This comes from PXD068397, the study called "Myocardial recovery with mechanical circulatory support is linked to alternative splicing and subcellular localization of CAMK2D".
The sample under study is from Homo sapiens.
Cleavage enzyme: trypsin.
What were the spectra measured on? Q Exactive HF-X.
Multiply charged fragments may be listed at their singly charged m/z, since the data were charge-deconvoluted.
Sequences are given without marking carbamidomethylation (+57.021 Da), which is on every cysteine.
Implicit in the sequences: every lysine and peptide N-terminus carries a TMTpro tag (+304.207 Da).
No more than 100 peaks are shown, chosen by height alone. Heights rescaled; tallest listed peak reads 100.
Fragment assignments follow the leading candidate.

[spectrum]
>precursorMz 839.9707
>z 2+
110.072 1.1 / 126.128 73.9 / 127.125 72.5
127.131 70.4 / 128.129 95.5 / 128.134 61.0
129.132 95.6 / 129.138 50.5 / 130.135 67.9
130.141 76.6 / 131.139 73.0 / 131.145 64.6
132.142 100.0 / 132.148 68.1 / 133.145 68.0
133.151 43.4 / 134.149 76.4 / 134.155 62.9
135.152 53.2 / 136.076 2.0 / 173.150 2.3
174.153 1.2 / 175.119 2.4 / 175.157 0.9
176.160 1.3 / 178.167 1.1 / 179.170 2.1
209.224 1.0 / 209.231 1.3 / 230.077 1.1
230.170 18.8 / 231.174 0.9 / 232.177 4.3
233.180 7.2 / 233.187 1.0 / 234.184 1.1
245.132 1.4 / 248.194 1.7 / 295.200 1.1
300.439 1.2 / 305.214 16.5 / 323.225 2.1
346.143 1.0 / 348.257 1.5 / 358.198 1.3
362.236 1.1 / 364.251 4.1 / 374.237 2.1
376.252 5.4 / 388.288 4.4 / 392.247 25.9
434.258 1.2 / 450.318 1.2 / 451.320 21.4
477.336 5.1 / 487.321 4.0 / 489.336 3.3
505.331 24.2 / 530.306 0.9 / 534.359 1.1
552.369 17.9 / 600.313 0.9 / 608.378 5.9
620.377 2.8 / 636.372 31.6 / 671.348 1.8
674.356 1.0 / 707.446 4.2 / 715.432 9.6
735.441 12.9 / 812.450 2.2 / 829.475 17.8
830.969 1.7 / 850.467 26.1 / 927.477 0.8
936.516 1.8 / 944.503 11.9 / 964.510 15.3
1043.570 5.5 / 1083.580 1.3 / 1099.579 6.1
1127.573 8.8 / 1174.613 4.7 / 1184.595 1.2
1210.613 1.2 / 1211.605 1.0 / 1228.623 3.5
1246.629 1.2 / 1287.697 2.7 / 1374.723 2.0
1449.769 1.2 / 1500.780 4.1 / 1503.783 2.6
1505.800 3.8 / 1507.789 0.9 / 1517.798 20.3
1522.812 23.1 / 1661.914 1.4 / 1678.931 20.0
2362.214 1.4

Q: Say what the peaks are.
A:
451.320	y1
552.369	y2
715.432	y3
829.475	y4
944.503	y5
1043.570	y6
1174.613	y7
1287.697	y8
392.247	b1
505.331	b2
636.372	b3
735.441	b4
850.467	b5
964.510	b6
1127.573	b7
1228.623	b8
534.359	y2-H2O
812.450	y4-NH3
927.477	y5-NH3
487.321	b2-H2O
1210.613	b8-H2O
364.251	a1
477.336	a2
608.378	a3
707.446	a4
936.516	a6
1099.579	a7
830.969	precursor-H2O²⁺
1678.931	precursor
230.077	internal DN
245.132	internal LM
346.143	internal MVD
136.076	Imm-Y
305.214	cleaved tag
126.128	reporter
127.125	reporter
127.131	reporter
128.129	reporter
128.134	reporter
129.132	reporter
129.138	reporter
130.135	reporter
130.141	reporter
131.139	reporter
131.145	reporter
132.142	reporter
132.148	reporter
133.145	reporter
133.151	reporter
134.149	reporter
134.155	reporter
135.152	reporter

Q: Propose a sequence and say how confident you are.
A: SLMVDNYTK
Probability: 0.99

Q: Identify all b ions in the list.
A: b1, b2, b3, b4, b5, b6, b7 and b8.

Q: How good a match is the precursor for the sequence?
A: Taking 839.9701 as the calculated m/z, the error equals +0.7 ppm.